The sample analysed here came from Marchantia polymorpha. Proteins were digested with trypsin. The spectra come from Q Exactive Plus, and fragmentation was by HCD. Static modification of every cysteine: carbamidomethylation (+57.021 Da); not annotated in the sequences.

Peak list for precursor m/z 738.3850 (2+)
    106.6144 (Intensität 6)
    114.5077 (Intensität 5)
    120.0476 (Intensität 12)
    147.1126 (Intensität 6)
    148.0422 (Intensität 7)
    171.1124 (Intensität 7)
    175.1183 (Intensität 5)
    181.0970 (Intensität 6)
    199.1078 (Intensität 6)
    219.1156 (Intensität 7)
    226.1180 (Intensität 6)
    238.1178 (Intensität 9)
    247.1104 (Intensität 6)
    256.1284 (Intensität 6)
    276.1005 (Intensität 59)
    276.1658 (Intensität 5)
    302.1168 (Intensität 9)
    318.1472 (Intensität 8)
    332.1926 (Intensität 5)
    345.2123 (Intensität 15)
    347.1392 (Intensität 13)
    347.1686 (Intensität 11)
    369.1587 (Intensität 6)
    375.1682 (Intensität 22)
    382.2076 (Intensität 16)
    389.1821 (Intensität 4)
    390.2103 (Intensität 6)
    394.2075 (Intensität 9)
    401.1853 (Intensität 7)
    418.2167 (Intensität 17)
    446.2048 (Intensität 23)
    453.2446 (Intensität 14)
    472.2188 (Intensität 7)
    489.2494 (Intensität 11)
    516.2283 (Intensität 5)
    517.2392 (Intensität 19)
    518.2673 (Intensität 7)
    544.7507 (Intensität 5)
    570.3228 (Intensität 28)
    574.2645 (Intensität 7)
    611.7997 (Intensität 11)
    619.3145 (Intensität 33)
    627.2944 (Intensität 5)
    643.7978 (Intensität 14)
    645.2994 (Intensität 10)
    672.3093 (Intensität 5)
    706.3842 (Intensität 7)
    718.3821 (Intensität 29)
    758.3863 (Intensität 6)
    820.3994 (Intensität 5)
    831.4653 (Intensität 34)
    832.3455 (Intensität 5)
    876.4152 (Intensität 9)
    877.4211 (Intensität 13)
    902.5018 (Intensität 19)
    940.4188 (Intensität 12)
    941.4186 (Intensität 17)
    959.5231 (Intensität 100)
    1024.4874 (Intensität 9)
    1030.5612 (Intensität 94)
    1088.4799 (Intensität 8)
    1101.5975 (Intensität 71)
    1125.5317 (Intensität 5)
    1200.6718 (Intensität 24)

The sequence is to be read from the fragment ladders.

Neutral mass 1474.755 Da (precursor m/z 738.3850, 2+).

y series from the C-terminal end, starting value H2O + H+ (19.018):
y1 175.1183: +156.1005 = R
y2 276.1658: +101.0475 = T
y3 390.2103: +114.0445 = N
y4 518.2673: +128.0570 = Q
y5 619.3145: +101.0472 = T
y6 718.3821: +99.0676 = V
y7 831.4653: +113.0832 = L/I
y8 902.5018: +71.0365 = A
y9 959.5231: +57.0213 = G
y10 1030.5612: +71.0381 = A
y11 1101.5975: +71.0363 = A
y12 1200.6718: +99.0743 = V
Remaining mass between the last y ion and MH+: 275.09 = a gap that may be M(+15.99) + Q (this step gives no order)

Beginning at a proton (1.007), read the b ions from the N-terminus:
b? 276.1005: +275.0932 = a gap that may be M(+15.99) + Q (this step gives no order)
b? 375.1682: +99.0677 = V
b? 446.2048: +71.0366 = A
b? 517.2392: +71.0344 = A
b? 574.2645: +57.0253 = G
b? 645.2994: +71.0349 = A
b? 758.3863: +113.0869 = L/I

Putting the steps together: <gap 275.0932>VAAGALVTQNTR. This is not a full sequence. Any L could be I.

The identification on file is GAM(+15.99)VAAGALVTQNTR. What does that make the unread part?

GAM(+15.99) weighs 275.094, for the gap of 275.0932.
Peptide mass: 1474.756 Da (calculated).

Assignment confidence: confident, 99%
Peaks accounted for: 171.1124: VA internal, 175.1183: y1+, 219.1156: M(+15.99)V-CO internal, 247.1104: M(+15.99)V internal, 276.1005: b3+, 276.1658: y2+, 318.1472: AM(+15.99)V internal, 375.1682: b4+, 382.2076: b5-CH4SO+, 389.1821: AM(+15.99)VA internal, 390.2103: y3+, 446.2048: b5+, 453.2446: b6-CH4SO+, 489.2494: a6+, 517.2392: b6+, 518.2673: y4+, 574.2645: b7+, 619.3145: y5+, 627.2944: b8-H2O+, 645.2994: b8+, 706.3842: parent-CH4SO++, 718.3821: y6+, 758.3863: b9+, 831.4653: y7+, 902.5018: y8+, 959.5231: y9+, 1030.5612: y10+, 1101.5975: y11+, 1200.6718: y12+